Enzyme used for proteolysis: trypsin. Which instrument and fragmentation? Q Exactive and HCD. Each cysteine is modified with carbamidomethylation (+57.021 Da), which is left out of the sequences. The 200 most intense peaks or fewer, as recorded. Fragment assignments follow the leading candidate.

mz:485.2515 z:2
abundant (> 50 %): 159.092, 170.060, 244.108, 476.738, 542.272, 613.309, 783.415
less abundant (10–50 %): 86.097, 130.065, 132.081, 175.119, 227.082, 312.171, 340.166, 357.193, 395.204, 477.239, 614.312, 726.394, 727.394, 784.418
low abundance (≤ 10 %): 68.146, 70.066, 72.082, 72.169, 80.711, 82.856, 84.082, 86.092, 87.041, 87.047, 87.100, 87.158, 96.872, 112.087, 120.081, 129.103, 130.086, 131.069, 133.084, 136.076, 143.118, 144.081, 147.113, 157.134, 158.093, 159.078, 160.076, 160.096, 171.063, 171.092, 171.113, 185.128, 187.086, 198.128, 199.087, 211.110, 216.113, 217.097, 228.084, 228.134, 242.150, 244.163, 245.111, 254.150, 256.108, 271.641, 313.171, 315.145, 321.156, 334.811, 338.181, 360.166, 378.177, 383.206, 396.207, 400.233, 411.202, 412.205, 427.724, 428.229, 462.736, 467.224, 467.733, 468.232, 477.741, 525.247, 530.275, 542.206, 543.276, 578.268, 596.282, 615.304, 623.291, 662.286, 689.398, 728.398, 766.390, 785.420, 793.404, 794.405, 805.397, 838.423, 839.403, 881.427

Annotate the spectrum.
  175.119 y_1
  338.181 y_2
  395.204 y_3
  542.272 y_4
  271.641 y_4(2+)
  613.309 y_5
  726.394 y_6
  783.415 y_7
  244.108 b_2
  357.193 b_3
  428.229 b_4
  158.093 y_1-NH3
  321.156 y_2-NH3
  378.177 y_3-NH3
  525.247 y_4-NH3
  596.282 y_5-NH3
  766.390 y_7-NH3
  216.113 a_2
  400.233 a_4
  476.738 p-NH3(2+)
  143.118 internal GL-CO
  157.134 internal LA-CO
  171.113 internal GL
  185.128 internal LA
  242.150 internal GLA
  86.097 imm(L/I)
  112.087 imm(R-NH3)
  120.081 imm(F)
  136.076 imm(Y)
  159.092 imm(W)
  87.100 imm(L/I) M+1
  160.096 imm(W) M+1
  245.111 b_2 M+1
  396.207 y_3 M+1
  477.239 p-NH3(2+) M+1
  477.741 p-NH3(2+) M+2
  543.276 y_4 M+1
  614.312 y_5 M+1
  727.394 y_6 M+1
  728.398 y_6 M+2
  784.418 y_7 M+1
  785.420 y_7 M+2

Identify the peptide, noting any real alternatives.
{"WGLAFGYR": 0.99}

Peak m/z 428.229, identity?
m/z 428.229 = b_4; the first 4 residues (WGLA), charge 1+.

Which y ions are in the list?
y1, y2, y3, y4, y5, y6 and y7.

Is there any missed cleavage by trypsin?
None were missed.

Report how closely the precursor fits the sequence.
The calculated m/z equals 485.2507; accordingly, the error equals +1.7 ppm.